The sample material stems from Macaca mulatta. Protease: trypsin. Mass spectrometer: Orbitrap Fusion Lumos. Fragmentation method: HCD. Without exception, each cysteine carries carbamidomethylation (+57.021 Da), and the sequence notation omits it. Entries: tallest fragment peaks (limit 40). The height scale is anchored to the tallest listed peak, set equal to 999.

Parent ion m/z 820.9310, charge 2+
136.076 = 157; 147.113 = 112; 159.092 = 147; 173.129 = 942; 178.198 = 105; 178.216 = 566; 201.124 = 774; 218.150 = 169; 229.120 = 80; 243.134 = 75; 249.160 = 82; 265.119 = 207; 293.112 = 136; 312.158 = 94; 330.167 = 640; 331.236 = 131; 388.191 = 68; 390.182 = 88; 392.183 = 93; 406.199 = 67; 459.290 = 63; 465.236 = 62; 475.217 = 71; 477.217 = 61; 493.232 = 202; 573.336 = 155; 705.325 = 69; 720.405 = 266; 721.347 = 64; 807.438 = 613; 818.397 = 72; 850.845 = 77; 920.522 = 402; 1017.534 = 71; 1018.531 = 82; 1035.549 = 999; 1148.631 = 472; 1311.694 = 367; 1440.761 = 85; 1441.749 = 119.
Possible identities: {"SLEYLDLSFNQIAK": "99%"}
Calculated monoisotopic mass: 1639.8457 Da
Precursor mass error: +1.0 ppm
Backbone bonds with an ion: 12 of 13
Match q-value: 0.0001
Taxon: Macaca mulatta
Observed mass: 1639.847 Da
Interpreted peaks:
| m/z | ion |
|---|---|
| 1035.549 | y(9) |
| 173.129 | a(2) |
| 201.124 | b(2) |
| 330.167 | b(3) |
| 807.438 | y(7) |
| 1148.631 | y(10) |
| 920.522 | y(8) |
| 1311.694 | y(11) |
| 720.405 | y(6) |
| 265.119 | EY-CO internal |
| 493.232 | b(4) |
| 218.150 | y(2) |
| 136.076 | imm Y |
| 573.336 | y(5) |
| 293.112 | EY internal |
| 331.236 | y(3) |
| 147.113 | y(1) |
| 312.158 | b(3)-H2O |
| 392.183 | YLD internal |
| 1018.531 | y(9)-NH3 |
| 229.120 | LD internal |
| 243.134 | LE internal |
| 1017.534 | y(9)-H2O |
| 475.217 | b(4)-H2O |
| 406.199 | LEY internal |
| 721.347 | b(6) |
| 459.290 | y(4) |
| 465.236 | a(4) |